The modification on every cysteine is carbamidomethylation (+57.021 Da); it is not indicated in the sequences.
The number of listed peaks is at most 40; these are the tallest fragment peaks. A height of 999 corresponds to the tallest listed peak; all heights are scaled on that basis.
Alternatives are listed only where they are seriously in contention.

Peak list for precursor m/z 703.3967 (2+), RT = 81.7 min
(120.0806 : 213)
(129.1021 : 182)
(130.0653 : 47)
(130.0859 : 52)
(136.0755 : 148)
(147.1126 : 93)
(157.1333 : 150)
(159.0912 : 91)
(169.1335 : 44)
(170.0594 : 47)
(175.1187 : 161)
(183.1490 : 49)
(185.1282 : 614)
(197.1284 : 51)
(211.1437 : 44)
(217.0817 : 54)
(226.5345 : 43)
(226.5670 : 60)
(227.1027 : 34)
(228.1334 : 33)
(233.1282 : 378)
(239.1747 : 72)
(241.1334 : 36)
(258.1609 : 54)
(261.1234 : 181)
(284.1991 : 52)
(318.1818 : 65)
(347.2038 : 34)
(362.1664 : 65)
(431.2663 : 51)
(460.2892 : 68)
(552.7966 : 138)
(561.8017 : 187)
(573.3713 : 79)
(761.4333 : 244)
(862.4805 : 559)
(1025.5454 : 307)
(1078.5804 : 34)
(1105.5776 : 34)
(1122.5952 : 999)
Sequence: LAVPYTGMILTAR - 99%
Formula: C64H108N16O17S; Calculated monoisotopic mass: 1404.7799 Da; Matched intensity: 76%; Bond coverage: 9 of 12; Source protein: Iron-only hydrogenase maturation protein HydG (Ferpe_0289, H9UA87); Observed mass: 1404.779 Da
Annotated peaks:
136.0755	immonium Y
157.1333	a2
169.1335	VP-CO internal
175.1187	y1
185.1282	b2
197.1284	VP internal
233.1282	PY-CO internal
261.1234	PY internal
284.1991	b3
347.2038	y3
460.2892	y4
552.7966	y10-H2O(2+)
561.8017	y10(2+)
573.3713	y5
761.4333	y7
862.4805	y8
1025.5454	y9
1105.5776	y10-NH3
1122.5952	y10

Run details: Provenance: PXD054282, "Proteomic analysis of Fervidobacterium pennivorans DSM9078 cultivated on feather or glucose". The sample material stems from Fervidobacterium pennivorans DSM 9078. The sample: strain: DSM 9078; genome: CP003260. Proteins were subjected to digestion with trypsin. Mass spectrometer used: Orbitrap Exploris 480.